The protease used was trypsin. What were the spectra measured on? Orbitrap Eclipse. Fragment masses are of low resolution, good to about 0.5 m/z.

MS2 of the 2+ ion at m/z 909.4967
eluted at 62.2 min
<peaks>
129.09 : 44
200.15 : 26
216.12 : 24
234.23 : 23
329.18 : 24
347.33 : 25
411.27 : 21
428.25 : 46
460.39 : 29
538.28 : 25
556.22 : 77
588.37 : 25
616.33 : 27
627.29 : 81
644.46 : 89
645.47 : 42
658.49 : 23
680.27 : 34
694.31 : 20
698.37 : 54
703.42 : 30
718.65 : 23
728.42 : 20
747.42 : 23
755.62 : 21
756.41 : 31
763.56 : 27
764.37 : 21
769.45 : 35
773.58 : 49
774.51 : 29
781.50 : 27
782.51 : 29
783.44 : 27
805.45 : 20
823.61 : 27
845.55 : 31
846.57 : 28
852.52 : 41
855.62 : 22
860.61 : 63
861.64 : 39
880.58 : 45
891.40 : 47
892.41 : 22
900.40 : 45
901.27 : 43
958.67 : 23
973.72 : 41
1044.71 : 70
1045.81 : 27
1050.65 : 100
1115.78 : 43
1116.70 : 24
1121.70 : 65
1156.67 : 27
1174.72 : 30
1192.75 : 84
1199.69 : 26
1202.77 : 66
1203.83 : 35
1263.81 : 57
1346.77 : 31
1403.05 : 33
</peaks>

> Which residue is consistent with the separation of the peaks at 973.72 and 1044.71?
The distance between the peaks is 70.99, which fits the residue mass of alanine (A), 71.04.

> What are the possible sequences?
1. AKESSLSAALSEPSLLSK, confident, 99%

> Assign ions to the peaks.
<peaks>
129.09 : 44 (none)
200.15 : 26 (b2)
216.12 : 24 (none)
234.23 : 23 (y2)
329.18 : 24 (b3)
347.33 : 25 (y3)
411.27 : 21 (none)
428.25 : 46 (none)
460.39 : 29 (y4)
538.28 : 25 (none)
556.22 : 77 (none)
588.37 : 25 (a6)
616.33 : 27 (b6)
627.29 : 81 (none)
644.46 : 89 (y6)
645.47 : 42 (y6 isotope)
658.49 : 23 (y13++)
680.27 : 34 (none)
694.31 : 20 (none)
698.37 : 54 (none)
703.42 : 30 (b7)
718.65 : 23 (none)
728.42 : 20 (none)
747.42 : 23 (none)
755.62 : 21 (y7-H2O)
756.41 : 31 (b8-H2O)
763.56 : 27 (none)
764.37 : 21 (none)
769.45 : 35 (none)
773.58 : 49 (y7)
774.51 : 29 (b8)
781.50 : 27 (none)
782.51 : 29 (none)
783.44 : 27 (none)
805.45 : 20 (none)
823.61 : 27 (none)
845.55 : 31 (b9)
846.57 : 28 (none)
852.52 : 41 (none)
855.62 : 22 (none)
860.61 : 63 (y8)
861.64 : 39 (y8 isotope)
880.58 : 45 (none)
891.40 : 47 (none)
892.41 : 22 (none)
900.40 : 45 (precursor-H2O++)
901.27 : 43 (none)
958.67 : 23 (b10)
973.72 : 41 (y9)
1044.71 : 70 (y10)
1045.81 : 27 (y10 isotope)
1050.65 : 100 (none)
1115.78 : 43 (y11)
1116.70 : 24 (y11 isotope)
1121.70 : 65 (none)
1156.67 : 27 (b12-H2O)
1174.72 : 30 (b12)
1192.75 : 84 (none)
1199.69 : 26 (none)
1202.77 : 66 (y12)
1203.83 : 35 (y12 isotope)
1263.81 : 57 (none)
1346.77 : 31 (none)
1403.05 : 33 (y14)
</peaks>

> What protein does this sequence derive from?
Rab5-interacting (Rab5ip) protein (TGME49_222090, A0A125YWQ9), residues 12 to 29.

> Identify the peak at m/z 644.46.
m/z: 644.46 | Ion: y6 | Description: the last 6 residues (PSLLSK), charge 1+

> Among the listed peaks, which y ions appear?
y2, y3, y4, y6, y7, y8, y9, y10, y11, y12, y13 and y14.

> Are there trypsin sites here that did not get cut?
1 found, after K2.